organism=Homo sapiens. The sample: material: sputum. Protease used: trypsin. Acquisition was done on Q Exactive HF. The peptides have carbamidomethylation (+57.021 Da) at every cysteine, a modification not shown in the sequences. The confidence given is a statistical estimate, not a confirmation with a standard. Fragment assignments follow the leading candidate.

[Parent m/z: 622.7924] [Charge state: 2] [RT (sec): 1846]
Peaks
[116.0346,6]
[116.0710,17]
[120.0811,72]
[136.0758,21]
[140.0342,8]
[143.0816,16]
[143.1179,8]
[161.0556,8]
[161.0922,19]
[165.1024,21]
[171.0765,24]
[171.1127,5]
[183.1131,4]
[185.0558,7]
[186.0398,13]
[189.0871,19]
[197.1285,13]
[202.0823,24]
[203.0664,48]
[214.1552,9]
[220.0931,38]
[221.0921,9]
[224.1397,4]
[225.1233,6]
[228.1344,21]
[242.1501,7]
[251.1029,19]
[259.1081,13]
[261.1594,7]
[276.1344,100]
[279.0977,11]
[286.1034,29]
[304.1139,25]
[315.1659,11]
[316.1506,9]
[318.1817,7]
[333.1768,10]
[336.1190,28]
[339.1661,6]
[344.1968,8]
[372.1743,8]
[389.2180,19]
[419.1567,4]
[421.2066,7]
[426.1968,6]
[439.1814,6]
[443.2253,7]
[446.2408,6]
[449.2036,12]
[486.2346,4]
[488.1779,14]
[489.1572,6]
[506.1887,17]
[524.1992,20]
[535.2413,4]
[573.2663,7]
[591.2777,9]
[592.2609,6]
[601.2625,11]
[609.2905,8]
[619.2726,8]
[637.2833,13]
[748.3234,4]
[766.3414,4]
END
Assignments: y2 +NS = 220.09; y3 +I = 333.18; b2 +ST = 189.09; b3 +D = 304.11; b5 +YG = 524.20; b6 +I = 637.28; y2-H2O = 202.08; y2-NH3 = 203.07; y3-H2O = 315.17; y3-NH3 = 316.15; y4-H2O = 443.23; y5-NH3 = 591.28; b2-H2O = 171.08; b3-H2O = 286.10; b5-H2O = 506.19; b6-H2O = 619.27; b7-H2O = 766.34; a2 = 161.09; a6 = 609.29; internal-GI-CO = 143.12; internal-GI = 171.11; internal-QI-CO = 214.16; internal-YG = 221.09; internal-IN = 228.13; internal-QI = 242.15; internal-DY-CO = 251.10; internal-IF = 261.16; internal-FQ = 276.13; internal-DY = 279.10; internal-GIF = 318.18; internal-DYG = 336.12; internal-IFQ = 389.22; internal-GIFQ = 446.24; internal-DYGI = 449.20; imm(F) = 120.08; imm(Y) = 136.08
Rank 1: STDYGIFQINS - confident, 99%
Modifications: none
Chemical formula: C55H81N13O20
Precursor mass error: -1.5 ppm
Protein: Lysozyme C (LYZ, P61626)
Position in protein: 69-79
Organism: Homo sapiens
Precursor neutral mass: 1243.570 Da
Order taken from the database: S1-T2, Y4-G5, F7-Q8, N10-S11